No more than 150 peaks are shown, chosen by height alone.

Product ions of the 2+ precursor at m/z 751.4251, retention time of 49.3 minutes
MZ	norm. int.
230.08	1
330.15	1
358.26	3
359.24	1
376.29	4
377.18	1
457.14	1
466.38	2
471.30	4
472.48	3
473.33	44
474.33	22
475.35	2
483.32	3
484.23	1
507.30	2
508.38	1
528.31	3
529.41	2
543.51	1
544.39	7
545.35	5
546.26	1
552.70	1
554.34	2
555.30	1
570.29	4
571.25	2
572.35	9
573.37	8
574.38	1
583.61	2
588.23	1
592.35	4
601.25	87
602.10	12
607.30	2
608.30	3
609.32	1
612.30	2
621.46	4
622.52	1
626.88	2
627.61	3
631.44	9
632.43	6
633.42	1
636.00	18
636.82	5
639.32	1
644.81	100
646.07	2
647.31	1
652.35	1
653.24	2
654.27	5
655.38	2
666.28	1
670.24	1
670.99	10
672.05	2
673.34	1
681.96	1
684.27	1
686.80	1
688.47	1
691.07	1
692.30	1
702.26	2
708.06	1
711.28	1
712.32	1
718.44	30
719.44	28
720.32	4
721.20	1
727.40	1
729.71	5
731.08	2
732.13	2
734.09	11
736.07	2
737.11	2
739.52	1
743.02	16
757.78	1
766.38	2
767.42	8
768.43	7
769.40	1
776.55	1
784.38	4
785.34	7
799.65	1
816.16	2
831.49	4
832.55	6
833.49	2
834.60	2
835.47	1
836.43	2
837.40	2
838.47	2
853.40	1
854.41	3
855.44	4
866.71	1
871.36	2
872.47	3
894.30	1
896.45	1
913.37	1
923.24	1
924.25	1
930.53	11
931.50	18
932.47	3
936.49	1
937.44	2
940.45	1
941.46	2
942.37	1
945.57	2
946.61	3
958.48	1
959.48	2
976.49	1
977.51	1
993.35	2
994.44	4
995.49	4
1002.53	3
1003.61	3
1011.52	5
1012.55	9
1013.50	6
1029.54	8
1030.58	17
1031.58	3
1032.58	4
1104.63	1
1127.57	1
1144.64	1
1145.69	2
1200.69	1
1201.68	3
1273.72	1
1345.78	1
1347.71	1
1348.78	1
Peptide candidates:
1) TLSPTGNISSAPK[+229.1629] (confidence 99%)
Chemical formula: C62[13C]4H113N16[15N]O22
Error: +0.4 ppm
Share of listed intensity explained: 47%
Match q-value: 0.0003
Precursor neutral mass: 1500.836 Da
Residues whose order the peaks leave open: T1-L2, P4-T5
Fragment annotation:
y1-H2O: 358.26
y1: 376.29
y1+i: 377.18
y2: 473.33
y3: 544.39
y10(2+): 601.25
y4: 631.44
y11(2+): 644.81
b7-NH3: 654.27
b7-NH3+i: 655.38
y5: 718.44
b8-H2O: 766.38
b8-NH3: 767.42
b8: 784.38
y6: 831.49
b9-NH3: 854.41
b9: 871.36
a10: 930.53
y7: 945.57
y8: 1002.53
b11-H2O: 1011.52
b11-NH3: 1012.55
b11-NH3+i: 1013.50
b11: 1029.54

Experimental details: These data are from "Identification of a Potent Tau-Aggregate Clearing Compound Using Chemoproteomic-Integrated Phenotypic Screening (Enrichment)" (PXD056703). Biological source: Homo sapiens. Live SH-SY5Y cells treated with probe (5 µM) ± competitor (25 µM) 30 min; lysis, CuAAC click to biotin-azide, MeOH/CHCl3 precipitation, reduction/alkylation, streptavidin enrichment, on-bead trypsin digestion, TMT labelling, fractionation; Orbitrap Fusion Lumos. Experimental condition: strain: SH-SY5Y; material: cell lysate; extract: streptavidin enrichment of probe-labelled proteins. Digest: trypsin. Instrument = Orbitrap Fusion Lumos; fragmentation = CID. Low-resolution MS/MS; allow 0.5 m/z on fragment masses.